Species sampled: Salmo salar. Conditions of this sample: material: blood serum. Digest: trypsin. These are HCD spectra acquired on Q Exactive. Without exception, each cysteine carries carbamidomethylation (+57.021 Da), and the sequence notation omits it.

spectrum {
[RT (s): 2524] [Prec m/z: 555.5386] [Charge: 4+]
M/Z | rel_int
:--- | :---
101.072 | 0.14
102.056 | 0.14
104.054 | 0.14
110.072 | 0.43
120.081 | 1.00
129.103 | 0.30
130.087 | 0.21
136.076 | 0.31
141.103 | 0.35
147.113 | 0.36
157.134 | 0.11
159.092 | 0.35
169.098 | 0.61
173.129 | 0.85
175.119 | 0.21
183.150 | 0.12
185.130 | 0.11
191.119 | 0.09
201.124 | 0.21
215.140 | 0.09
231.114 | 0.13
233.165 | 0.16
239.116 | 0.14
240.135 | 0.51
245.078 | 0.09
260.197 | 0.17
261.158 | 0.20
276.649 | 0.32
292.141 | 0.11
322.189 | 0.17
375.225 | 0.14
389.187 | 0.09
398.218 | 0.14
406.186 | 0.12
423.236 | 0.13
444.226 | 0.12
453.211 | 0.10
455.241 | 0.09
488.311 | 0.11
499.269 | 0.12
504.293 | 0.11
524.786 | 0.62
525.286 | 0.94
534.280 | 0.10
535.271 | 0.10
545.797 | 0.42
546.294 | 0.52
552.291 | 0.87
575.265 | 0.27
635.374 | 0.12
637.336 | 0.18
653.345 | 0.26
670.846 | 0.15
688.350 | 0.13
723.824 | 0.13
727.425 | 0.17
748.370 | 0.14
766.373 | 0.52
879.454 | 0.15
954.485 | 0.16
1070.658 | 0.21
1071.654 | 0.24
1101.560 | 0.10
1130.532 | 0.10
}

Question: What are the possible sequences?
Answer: LAHTVDELPAAFGMLTPGHNK
Match probability: 0.99

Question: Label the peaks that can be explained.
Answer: {"imm E": 102.056, "imm M": 104.054, "imm H": 110.072, "imm F": 120.081, "y1-H2O": 129.103, "y1-NH3": 130.087, "y1": 147.113, "a2": 157.134, "b2": 185.130, "internal PAA": 240.135, "y2": 261.158, "y5^2+": 276.649, "internal PGH": 292.141, "b3": 322.189, "y3": 398.218, "internal PGHN": 406.186, "b4": 423.236, "internal PAAFG": 444.226, "internal HTVD": 453.211, "y4": 455.241, "b5-H2O": 504.293, "y5-NH3": 535.271, "y5": 552.291, "internal PAAFGM": 575.265, "b6": 637.336, "y6": 653.345, "y13^2+": 670.846, "b7-H2O": 748.370, "b7": 766.373, "b8": 879.454, "y9": 954.485, "y10": 1101.560}

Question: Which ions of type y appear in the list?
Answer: y1, y2, y3, y4, y5, y6, y9, y10 and y13.